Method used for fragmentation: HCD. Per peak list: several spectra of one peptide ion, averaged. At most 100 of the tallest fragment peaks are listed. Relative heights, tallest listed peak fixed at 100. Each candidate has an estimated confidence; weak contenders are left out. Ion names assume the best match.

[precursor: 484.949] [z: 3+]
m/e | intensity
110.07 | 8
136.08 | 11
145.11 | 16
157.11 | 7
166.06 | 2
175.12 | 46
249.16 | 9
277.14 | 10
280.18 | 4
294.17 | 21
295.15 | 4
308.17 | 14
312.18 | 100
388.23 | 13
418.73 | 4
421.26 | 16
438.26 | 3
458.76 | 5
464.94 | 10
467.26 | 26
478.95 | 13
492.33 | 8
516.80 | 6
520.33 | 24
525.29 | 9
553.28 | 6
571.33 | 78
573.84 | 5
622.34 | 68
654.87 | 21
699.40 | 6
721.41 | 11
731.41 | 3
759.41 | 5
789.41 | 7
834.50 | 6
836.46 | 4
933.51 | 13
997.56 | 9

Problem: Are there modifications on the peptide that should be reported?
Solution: Yes. To report: an iTRAQ 4-plex tag on the N-terminus and an iTRAQ 4-plex tag on K6.

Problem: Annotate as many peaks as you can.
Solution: imm. H (110.07), imm. Y (136.08), whole tag (145.11), y1-H2O (157.11), y1 (175.12), a1 (280.18), y2-H2O (294.17), y2-NH3 (295.15), b1 (308.17), y2 (312.18), internal K(itraq4)D (388.23), y5²⁺ (418.73), b2 (421.26), y6²⁺ (467.26), precursor-H2O³⁺ (478.95), a3 (492.33), y7²⁺ (516.80), b3 (520.33), internal HK(itraq4)D (525.29), b7²⁺ (571.33), internal PHK(itraq4)D (622.34), y4 (699.40), internal PHK(itraq4)DH (759.41), y5 (836.46), y6 (933.51)

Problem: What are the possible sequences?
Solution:
1. (itraq4)-YIVPHK(itraq4)DHR (very strong)

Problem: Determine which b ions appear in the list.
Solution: b1, b2, b3 and b7.

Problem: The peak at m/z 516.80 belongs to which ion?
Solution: You are looking at y7²⁺ at m/z 516.80, which corresponds to the last 7 residues (VPHKDHR), charge 2+.